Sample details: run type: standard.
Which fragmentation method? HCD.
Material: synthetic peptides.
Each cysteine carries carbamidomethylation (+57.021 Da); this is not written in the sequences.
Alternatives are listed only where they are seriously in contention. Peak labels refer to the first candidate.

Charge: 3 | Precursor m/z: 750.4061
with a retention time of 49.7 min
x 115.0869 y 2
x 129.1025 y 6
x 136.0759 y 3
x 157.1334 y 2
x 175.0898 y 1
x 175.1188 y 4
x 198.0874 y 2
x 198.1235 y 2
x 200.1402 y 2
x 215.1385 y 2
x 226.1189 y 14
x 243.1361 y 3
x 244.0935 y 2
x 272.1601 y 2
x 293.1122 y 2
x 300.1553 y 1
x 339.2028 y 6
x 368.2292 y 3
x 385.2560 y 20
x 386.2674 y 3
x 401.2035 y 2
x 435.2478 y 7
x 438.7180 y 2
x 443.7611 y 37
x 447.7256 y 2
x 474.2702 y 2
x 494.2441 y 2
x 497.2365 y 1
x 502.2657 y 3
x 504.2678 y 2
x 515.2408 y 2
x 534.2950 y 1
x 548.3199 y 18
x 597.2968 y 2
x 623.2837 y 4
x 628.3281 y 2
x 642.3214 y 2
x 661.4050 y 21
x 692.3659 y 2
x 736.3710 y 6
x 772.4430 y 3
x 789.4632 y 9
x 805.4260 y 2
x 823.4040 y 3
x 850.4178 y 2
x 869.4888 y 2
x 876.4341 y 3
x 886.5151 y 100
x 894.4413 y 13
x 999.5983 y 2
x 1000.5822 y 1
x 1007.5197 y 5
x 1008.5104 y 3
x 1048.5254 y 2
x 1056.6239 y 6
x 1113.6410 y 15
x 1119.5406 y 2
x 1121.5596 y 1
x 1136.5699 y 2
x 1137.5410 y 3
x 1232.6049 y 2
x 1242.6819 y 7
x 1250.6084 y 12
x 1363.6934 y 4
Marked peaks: 886.52 = y7; 443.76 = y7^2; 661.41 = y5; 385.26 = y3; 548.32 = y4; 1113.64 = y10; 226.12 = internal-PQ; 894.44 = b8; 1250.61 = b12; 789.46 = y6; 1242.68 = y11; 435.25 = y7-NH3^2; 736.37 = b6; 339.20 = internal-LPQ; 1056.62 = y9; 1007.52 = b9; 175.12 = y1; 623.28 = b5; 1363.69 = b13; 368.23 = y3-NH3; 876.43 = b8-H2O; 243.14 = internal-EI; 823.40 = b7; 502.27 = internal-PQLY; 136.08 = immonium Y; 772.44 = y6-NH3; 198.12 = internal-PQ-CO; 869.49 = y7-NH3; 999.60 = y8; 293.11 = internal-YE; 272.16 = internal-ISA; 1232.60 = b12-H2O; 401.20 = internal-EISA; 200.14 = internal-AK; 244.09 = internal-EGG; 1136.57 = b10; 447.73 = b8^2; 215.14 = internal-EI-CO; 1119.54 = b10-NH3; 438.72 = b8-H2O^2; 494.24 = b4; 597.30 = b11^2; 504.27 = b9^2; 175.09 = a2; 534.30 = internal-KYEI; 300.16 = internal-LEG
Candidates: {"MAKYEISALEGGLPQLYPLR": "99%"}
Modified residues: none | Molecular formula: C103H165N25O29S | Precursor error: +1.7 ppm | Measured neutral mass: 2248.196 Da | Order taken from the database: M1-Y4, P18-L19